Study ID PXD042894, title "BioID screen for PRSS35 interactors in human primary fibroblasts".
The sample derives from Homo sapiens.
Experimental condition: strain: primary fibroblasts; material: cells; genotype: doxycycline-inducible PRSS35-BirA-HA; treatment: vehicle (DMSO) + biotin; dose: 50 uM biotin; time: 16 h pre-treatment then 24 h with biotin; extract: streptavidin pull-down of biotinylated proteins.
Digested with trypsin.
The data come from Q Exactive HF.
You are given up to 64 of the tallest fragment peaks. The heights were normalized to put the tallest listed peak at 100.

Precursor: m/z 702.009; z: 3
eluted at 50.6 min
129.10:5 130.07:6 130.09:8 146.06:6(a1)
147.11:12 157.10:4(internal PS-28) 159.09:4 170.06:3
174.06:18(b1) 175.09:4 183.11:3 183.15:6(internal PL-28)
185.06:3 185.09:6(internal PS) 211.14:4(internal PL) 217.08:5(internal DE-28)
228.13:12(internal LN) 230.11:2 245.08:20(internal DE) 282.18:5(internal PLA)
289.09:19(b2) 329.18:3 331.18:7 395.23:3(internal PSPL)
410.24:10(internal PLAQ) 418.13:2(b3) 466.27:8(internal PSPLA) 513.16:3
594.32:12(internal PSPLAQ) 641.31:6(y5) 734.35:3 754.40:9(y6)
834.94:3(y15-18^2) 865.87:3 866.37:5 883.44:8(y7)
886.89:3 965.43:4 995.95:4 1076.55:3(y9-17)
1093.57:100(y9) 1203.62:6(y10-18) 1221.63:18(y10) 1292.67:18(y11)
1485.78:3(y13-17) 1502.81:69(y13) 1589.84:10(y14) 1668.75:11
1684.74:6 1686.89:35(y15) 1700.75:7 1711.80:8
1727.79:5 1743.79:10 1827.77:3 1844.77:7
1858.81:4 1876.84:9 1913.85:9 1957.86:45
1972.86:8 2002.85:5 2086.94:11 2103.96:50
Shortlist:
- (+42.01)-MDEPSPLAQPLELNQHSR - confident, 99%
PTMs: acetylation on the N-terminus
Elemental formula: C89H142N26O31S
Calculated monoisotopic mass: 2103.0055 Da
Protein match: Acetyl-CoA carboxylase 1 (ACACA, Q13085)
Protein positions: 1-18
Species: Homo sapiens
Observed mass: 2103.005 Da
Order not fixed by the main ion series: P6-L7, P10-L11, N14-R18